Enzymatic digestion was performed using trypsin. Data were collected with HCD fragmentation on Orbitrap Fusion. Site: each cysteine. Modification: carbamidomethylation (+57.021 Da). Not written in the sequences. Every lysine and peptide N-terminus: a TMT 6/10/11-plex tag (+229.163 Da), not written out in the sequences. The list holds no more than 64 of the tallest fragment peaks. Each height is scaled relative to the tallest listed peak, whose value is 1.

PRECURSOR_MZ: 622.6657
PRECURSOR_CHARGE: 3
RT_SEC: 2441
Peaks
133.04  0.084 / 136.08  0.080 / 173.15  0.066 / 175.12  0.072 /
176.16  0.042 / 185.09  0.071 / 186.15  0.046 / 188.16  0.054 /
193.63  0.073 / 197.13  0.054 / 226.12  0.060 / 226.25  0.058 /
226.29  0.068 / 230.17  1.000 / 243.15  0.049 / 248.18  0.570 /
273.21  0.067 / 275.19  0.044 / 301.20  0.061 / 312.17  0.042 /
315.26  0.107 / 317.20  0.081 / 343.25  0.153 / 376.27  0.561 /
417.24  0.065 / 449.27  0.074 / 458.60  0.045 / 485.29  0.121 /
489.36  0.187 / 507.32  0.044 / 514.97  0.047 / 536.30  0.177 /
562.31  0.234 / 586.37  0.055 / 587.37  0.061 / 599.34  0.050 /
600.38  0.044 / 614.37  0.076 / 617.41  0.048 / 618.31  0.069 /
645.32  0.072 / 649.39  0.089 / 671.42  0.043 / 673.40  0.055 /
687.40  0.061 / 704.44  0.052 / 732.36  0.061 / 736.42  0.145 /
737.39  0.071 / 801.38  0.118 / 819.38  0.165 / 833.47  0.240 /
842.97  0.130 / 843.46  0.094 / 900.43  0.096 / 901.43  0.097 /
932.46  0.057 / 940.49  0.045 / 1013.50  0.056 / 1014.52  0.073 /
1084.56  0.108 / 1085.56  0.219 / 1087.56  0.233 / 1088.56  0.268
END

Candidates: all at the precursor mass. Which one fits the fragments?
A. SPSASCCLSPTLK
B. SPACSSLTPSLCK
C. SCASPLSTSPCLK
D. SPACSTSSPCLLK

SPACSSLTPSLCK, listed as B.

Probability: 99%
Interpreted peaks: intact tag at 230.17; y1 at 376.27; y5 at 833.47; y2 at 536.30; b6 at 819.38; y4 at 736.42; b3 at 485.29; b6-H2O at 801.38; y3 at 649.39; imm. C(cam) at 133.04; b1 at 317.20; b4 at 645.32; y5^2+ at 417.24; b5 at 732.36; b7 at 932.46